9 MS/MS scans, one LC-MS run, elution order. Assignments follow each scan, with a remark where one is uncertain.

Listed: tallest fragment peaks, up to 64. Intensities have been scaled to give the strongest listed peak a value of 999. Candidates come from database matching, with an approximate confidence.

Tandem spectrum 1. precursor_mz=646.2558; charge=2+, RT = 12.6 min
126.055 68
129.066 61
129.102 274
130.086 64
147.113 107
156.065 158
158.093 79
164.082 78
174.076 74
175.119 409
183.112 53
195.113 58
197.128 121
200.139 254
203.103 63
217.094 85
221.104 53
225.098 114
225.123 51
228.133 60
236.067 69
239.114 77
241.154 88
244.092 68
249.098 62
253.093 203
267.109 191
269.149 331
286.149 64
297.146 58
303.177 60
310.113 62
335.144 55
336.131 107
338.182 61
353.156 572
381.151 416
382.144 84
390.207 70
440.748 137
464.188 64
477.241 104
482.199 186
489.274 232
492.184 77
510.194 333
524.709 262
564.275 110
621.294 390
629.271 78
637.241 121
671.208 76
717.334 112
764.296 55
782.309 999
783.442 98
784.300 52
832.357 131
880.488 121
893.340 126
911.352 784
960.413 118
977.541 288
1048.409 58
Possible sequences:
1. AGDHEC[+58.0055]GSSSQR, 90%
Precursor neutral mass: 1290.497 Da
Ion assignments:
782.309: y7
911.352: y8
353.156: a4
381.151: b4
175.119: y1
621.294: y6
510.194: b5
524.709: y9++
253.093: internal DH
267.109: internal HE
482.199: a5
893.340: y8-H2O
637.241: precursor-H2O++
225.098: internal DH-CO
564.275: y5
477.241: y4
158.093: y1-NH3
239.114: internal HE-CO
492.184: b5-H2O
671.208: b6
390.207: y3
244.092: b3
286.149: y2-NH3
249.098: internal HE-H2O
310.113: internal GDH
129.066: b2
303.177: y2
1048.409: y9
764.296: y7-H2O

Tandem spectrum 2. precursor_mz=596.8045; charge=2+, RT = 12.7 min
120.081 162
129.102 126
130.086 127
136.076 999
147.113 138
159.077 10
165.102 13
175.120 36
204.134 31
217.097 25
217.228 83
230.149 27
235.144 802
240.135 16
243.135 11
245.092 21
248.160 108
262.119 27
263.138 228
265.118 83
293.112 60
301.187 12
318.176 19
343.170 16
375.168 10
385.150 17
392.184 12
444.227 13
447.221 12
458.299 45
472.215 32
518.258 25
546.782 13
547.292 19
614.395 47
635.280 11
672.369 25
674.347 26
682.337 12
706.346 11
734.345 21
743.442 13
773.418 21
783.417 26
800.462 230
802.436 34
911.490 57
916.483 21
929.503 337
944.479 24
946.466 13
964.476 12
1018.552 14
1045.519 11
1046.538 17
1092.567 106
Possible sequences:
1. FNGTVK[Formyl]AENGK, 40%
Precursor neutral mass: 1191.594 Da
Ion assignments:
120.081: immonium F
147.113: y1
130.086: y1-NH3
129.102: y1-H2O
204.134: y2
262.119: b2
674.347: y6
518.258: y5
773.418: y7
245.092: b2-NH3
318.176: y3
447.221: y4
1045.519: y10

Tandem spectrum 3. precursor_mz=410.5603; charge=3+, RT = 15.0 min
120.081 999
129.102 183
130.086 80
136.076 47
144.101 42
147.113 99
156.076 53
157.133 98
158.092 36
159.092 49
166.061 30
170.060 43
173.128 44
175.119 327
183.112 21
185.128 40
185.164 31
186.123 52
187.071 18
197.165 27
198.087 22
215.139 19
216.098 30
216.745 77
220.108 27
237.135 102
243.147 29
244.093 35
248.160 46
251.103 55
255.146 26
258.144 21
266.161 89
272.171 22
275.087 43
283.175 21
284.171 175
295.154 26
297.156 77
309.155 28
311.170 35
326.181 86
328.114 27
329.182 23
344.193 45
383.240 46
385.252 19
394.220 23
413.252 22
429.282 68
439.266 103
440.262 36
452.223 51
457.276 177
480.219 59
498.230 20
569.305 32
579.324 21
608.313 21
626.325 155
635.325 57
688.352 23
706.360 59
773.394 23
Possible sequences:
1. KGGTLFGGEVHK, 99%
Bonds covered: 9 of 11; Precursor neutral mass: 1228.659 Da; Peptide ends: one end was not made by the enzyme
Ion assignments:
120.081: immonium F
129.102: y1-H2O
457.276: b5
284.171: y2
626.325: y6
439.266: b5-H2O
237.135: internal VH
147.113: y1
266.161: y2-H2O
326.181: b4-H2O
130.086: y1-NH3
429.282: a5
186.123: b2
383.240: y3
344.193: b4
244.093: internal GGE
569.305: y5
216.098: internal GGT
243.147: b3
773.394: y7
329.182: internal GGTL
198.087: internal GGT-H2O
608.313: y6-H2O
215.139: internal TL
187.071: internal GE

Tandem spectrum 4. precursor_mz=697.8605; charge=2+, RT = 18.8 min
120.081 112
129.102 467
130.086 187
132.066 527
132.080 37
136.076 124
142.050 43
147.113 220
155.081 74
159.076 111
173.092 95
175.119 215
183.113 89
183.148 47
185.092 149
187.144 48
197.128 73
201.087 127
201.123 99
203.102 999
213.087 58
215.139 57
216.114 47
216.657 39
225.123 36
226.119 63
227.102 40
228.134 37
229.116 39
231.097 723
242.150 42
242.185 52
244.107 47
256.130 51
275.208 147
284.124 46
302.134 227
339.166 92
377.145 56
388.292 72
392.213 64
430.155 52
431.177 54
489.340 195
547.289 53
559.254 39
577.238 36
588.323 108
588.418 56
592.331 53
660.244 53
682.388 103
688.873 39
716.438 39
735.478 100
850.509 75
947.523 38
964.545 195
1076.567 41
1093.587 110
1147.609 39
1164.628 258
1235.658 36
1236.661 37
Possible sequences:
1. [Acetyl]-TSAENDFVTIKK, 85%
Bonds covered: 9 of 11; Precursor neutral mass: 1393.706 Da
Ion assignments:
203.102: a2
231.097: b2
129.102: y1-H2O
1164.628: y10
302.134: b3
147.113: y1
489.340: y4
964.545: y8
130.086: y1-NH3
275.208: y2
201.087: internal AE
120.081: immonium F
159.076: internal SA
1093.587: y9
735.478: y6
201.123: internal VT
173.092: internal AE-CO
183.113: internal VT-H2O
850.509: y7
197.128: internal TI-H2O
388.292: y3
213.087: b2-H2O
215.139: internal TI
377.145: internal NDF
431.177: b4
660.244: b6
430.155: internal AEND
242.185: internal IK
187.144: internal TI-CO
284.124: b3-H2O
1076.567: y9-NH3
1147.609: y10-NH3
947.523: y8-NH3

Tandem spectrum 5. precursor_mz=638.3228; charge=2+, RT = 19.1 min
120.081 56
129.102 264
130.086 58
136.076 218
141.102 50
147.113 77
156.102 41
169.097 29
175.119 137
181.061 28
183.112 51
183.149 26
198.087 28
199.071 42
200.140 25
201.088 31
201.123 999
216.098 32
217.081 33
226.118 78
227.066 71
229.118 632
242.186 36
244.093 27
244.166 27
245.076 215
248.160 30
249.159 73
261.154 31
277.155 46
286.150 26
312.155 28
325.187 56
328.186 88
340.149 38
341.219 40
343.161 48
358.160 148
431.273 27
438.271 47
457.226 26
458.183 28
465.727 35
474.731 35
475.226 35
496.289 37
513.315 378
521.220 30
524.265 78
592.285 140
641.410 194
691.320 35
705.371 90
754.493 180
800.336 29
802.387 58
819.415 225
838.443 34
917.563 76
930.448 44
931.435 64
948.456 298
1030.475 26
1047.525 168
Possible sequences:
1. DIVENIC[+58.0055]R[+14.0157]GGK, 40%
Precursor neutral mass: 1274.631 Da
Ion assignments:
201.123: a2
229.118: b2
948.456: y8
129.102: y1-H2O
819.415: y7
1047.525: y9
592.285: y5
705.371: y6
328.186: b3
524.265: y9++
147.113: y1
931.435: y8-NH3
130.086: y1-NH3
802.387: y7-NH3
343.161: internal VEN
930.448: y8-H2O
465.727: y8-H2O++
474.731: y8++
216.098: internal EN-CO
261.154: y3
244.093: internal EN
431.273: y4
457.226: b4

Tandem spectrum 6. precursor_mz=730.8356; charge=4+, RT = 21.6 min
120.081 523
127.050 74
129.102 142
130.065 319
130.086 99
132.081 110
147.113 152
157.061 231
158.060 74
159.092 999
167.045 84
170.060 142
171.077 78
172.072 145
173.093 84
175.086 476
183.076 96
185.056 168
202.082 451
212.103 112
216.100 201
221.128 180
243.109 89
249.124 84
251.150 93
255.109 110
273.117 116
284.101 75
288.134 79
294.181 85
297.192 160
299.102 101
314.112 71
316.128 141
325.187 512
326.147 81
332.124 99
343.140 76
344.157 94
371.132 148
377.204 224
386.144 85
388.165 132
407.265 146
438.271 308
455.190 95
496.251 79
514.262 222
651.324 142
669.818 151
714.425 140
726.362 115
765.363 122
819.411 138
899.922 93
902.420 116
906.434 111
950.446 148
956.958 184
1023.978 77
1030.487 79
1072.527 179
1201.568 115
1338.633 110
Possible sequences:
1. NWVERNSYSC[+58.0055]SVVHEGLHNHHTT[+27.9949]K, 20%
2. NWVERNSYSC[+58.0055]SVVHEGLHNHHT[+27.9949]TK, 20%
Too few site-determining ions to place the modification firmly.
Precursor neutral mass: 2919.313 Da
Ion assignments (best match):
159.092: immonium W
377.204: y3
514.262: y4
1072.527: y9
147.113: y1
669.818: y11++
651.324: y5
129.102: y1-H2O
765.363: y6
902.420: y7
1201.568: y10
1338.633: y11
130.086: y1-NH3
249.124: y4-NH3++
496.251: y4-H2O
284.101: b2-NH3

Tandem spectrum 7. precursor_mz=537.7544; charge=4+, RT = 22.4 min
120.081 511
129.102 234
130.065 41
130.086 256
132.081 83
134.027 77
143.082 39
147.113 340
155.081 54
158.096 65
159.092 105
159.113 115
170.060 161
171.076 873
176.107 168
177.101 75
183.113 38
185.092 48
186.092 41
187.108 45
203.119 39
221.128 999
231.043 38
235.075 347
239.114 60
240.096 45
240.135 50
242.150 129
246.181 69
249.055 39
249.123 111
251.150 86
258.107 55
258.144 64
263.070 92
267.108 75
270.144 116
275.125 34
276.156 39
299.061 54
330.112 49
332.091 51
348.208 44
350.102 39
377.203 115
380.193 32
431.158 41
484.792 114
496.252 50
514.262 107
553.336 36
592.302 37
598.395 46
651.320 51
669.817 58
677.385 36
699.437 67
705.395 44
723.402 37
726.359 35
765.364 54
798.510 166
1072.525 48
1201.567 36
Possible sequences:
1. TFTC[+58.0055]SVLHEGLHNHHTEK, 90%
Precursor neutral mass: 2146.988 Da
Ion assignments:
221.128: a2
120.081: immonium F
147.113: y1
130.086: y1-NH3
129.102: y1-H2O
377.203: y3
249.123: b2
514.262: y4
258.144: y2-H2O
669.817: y11++
765.364: y6
332.091: internal TC[+58.0055]S-H2O
651.320: y5
496.252: y4-H2O
1072.525: y9
276.156: y2
350.102: internal TC[+58.0055]S
1201.567: y10
726.359: y12++
380.193: internal LHE

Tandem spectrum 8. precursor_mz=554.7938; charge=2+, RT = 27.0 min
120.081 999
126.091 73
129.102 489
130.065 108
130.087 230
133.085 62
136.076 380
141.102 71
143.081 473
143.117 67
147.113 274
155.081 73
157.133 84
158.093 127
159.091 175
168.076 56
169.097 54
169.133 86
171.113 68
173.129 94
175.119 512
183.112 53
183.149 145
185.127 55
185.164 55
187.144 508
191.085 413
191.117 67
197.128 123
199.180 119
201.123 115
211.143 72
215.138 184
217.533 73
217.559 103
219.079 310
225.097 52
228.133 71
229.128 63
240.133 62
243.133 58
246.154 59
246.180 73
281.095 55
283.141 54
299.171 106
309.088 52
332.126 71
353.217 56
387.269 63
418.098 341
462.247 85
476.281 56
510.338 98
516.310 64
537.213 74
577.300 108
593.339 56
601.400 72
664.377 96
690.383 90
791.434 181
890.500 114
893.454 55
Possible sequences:
1. SMVTLGC[+58.0055]LVK, 90%
Precursor neutral mass: 1107.573 Da
Ion assignments:
129.102: y1-H2O
191.085: a2
219.079: b2
147.113: y1
130.087: y1-NH3
791.434: y7
890.500: y8
577.300: y5
690.383: y6
246.180: y2

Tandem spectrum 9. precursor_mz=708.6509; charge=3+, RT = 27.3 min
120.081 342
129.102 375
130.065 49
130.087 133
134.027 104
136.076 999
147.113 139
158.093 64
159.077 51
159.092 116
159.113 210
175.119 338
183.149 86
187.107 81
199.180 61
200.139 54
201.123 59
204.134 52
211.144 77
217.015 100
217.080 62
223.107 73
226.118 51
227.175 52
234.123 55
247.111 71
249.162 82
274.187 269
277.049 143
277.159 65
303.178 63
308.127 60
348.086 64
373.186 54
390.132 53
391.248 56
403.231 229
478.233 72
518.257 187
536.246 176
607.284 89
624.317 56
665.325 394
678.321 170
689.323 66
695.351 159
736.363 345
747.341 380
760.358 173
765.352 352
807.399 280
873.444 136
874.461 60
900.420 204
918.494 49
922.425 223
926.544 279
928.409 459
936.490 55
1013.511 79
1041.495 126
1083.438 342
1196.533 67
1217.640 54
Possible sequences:
1. RTYDAASYLC[+58.0055]DAAFDEVR, 90%
Precursor neutral mass: 2122.931 Da
Ion assignments:
136.076: immonium Y
928.409: b8
665.325: y5
747.341: b7-H2O
765.352: b7
736.363: y6
120.081: immonium F
1083.438: y9
175.119: y1
807.399: y7
274.187: y2
403.231: y3
922.425: y8
900.420: a8
518.257: y4
536.246: b4
678.321: b6
277.049: internal C[+58.0055]D
1041.495: b9
607.284: b5
1013.511: a9
1196.533: y10
158.093: y1-NH3
348.086: internal C[+58.0055]DA
390.132: internal LC[+58.0055]D
159.077: internal AS

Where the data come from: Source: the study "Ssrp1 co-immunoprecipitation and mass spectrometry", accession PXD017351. Sample species: Mus musculus. Recorded for this sample: strain: E14 embryonic stem cells; material: cells; treatment: bait: 3HA-Ssrp1; extract: anti-HA immunoprecipitation. Digestion enzyme: trypsin. For these measurements the instrument was Q Exactive and fragmentation was done by HCD.